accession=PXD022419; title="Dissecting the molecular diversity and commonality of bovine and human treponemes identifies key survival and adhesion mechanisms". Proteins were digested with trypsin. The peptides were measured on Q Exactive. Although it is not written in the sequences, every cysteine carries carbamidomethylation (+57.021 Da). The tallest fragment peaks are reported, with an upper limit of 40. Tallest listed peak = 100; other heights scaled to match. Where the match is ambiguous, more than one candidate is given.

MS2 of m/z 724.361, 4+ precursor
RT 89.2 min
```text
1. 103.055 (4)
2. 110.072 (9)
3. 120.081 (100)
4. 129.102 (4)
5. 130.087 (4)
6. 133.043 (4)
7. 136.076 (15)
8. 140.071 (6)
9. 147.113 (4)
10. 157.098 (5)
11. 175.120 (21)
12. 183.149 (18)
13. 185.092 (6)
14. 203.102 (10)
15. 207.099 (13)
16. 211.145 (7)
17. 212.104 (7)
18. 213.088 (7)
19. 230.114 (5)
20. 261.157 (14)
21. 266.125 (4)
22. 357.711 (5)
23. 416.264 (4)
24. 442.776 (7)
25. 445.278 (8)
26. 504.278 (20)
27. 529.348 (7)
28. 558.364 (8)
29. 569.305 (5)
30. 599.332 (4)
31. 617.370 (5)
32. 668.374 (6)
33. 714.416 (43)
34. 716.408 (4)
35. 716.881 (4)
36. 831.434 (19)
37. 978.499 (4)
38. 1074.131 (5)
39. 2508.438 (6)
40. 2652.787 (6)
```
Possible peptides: {"QTMFAEFEMITHQLVESGTPLTLDR": "about even, 60%"}
Fragment matches: 110.072 = immonium H | 120.081 = immonium F | 175.120 = y1+ | 183.149 = internal PL-CO | 211.145 = internal PL | 212.104 = b2-H2O+ | 213.088 = b2-NH3+ | 230.114 = b2+ | 266.125 = internal HQ | 357.711 = y6++ | 504.278 = y4+ | 617.370 = y5+ | 714.416 = y6+